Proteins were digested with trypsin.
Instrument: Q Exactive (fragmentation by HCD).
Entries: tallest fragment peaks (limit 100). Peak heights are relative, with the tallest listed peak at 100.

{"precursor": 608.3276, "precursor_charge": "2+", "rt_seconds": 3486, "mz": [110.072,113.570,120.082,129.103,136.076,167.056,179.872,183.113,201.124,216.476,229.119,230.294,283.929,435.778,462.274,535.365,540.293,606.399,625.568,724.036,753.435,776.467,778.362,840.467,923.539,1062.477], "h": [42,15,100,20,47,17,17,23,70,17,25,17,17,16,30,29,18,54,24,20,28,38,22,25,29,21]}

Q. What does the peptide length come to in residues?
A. 11 amino acid residues.

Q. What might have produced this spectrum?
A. EVFSM(+15.99)AGVVVR(+6.02)
ID confidence: 0.99
Close rivals: none close

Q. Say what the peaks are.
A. y5 at 535.37 | y6 at 606.40 | y7 at 753.44 | y8 at 840.47 | b2 at 229.12 | y8-CH4SO at 776.47 | y9-CH4SO at 923.54 | a2 at 201.12 | imm(F) at 120.08

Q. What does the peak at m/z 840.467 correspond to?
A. m/z 840.467 = y8; the last 8 residues (SMAGVVVR), charge 1+.

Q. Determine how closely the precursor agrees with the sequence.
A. m/z (calc) = 608.3285; error = -1.5 ppm.